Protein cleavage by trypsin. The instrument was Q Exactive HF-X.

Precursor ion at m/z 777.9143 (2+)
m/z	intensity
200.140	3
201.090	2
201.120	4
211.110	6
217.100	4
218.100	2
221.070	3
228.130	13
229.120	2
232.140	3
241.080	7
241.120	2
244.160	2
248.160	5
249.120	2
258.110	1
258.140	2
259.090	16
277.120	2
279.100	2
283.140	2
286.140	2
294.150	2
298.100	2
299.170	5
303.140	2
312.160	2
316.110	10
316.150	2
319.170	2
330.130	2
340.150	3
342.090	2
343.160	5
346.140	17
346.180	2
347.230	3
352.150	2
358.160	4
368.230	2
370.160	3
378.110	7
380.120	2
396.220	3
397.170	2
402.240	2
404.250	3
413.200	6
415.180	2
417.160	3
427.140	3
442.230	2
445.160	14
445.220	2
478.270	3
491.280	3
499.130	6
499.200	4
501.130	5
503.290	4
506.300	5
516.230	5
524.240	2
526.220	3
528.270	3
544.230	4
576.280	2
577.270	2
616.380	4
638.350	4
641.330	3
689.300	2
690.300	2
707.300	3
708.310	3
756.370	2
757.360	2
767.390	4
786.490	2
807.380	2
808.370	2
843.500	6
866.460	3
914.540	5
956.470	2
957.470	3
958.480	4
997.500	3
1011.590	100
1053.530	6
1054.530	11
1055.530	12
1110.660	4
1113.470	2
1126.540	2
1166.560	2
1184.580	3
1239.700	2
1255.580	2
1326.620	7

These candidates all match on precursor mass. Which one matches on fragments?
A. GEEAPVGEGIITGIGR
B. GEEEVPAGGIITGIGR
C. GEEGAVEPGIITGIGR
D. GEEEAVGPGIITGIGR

Answer: B (GEEEVPAGGIITGIGR). Matched b and y ions stand at 7 for A, 14 for B, 7 for C and 9 for D.

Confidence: 0.90
Annotated peaks:
1011.59,y11
445.16,b4
316.11,b3
843.50,y9
299.17,int. AGGI
506.30,y11²⁺
516.23,a5
914.54,y10
358.16,int. EEV
1110.66,y12
503.29,y5
616.38,y6
544.23,b5
340.15,int. EEV-H2O
417.16,a4
427.14,b4-H2O
396.22,int. PAGGI
526.22,b5-H2O
232.14,y2
298.10,b3-H2O
786.49,y8
283.14,int. PAGG
402.24,y4
1239.70,y13